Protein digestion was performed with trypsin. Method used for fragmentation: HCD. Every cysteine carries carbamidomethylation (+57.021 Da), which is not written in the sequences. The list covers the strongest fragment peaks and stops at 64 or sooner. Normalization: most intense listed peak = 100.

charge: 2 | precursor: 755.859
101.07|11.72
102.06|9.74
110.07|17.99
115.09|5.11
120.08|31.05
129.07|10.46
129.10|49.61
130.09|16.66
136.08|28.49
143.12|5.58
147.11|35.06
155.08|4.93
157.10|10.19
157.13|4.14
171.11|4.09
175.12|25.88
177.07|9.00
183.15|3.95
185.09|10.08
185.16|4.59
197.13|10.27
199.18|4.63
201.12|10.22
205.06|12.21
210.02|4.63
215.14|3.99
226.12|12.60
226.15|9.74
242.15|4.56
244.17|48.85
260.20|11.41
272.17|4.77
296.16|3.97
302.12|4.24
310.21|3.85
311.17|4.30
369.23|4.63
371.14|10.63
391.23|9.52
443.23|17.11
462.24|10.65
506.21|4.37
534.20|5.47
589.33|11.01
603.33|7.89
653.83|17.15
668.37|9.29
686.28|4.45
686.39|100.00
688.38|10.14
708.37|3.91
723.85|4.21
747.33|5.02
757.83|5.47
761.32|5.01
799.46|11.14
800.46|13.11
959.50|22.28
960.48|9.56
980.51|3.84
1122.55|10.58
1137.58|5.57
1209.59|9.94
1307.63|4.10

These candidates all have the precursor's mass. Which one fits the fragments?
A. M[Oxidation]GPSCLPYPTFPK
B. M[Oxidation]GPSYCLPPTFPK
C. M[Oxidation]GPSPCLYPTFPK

B, that is, M[Oxidation]GPSYCLPPTFPK.

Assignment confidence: high, 99%
Ion assignments: 147.11 y1 | 244.17 y2 | 391.23 y3 | 589.33 y5 | 686.39 y6 | 799.46 y7 | 959.50 y8 | 1122.55 y9 | 1209.59 y10 | 653.83 y11++ | 205.06 b2 | 302.12 b3 | 129.10 y1-H2O | 130.09 y1-NH3 | 226.15 y2-H2O | 668.37 y6-H2O | 371.14 b4-H2O | 534.20 b5-H2O | 177.07 a2 | 723.85 precursor-CH4SO++ | 747.33 precursor-NH3++ | 155.08 internal-GP | 157.10 internal-PS-CO | 185.09 internal-PS | 296.16 internal-PPT | 443.23 internal-PPTF | 120.08 Imm-F | 136.08 Imm-Y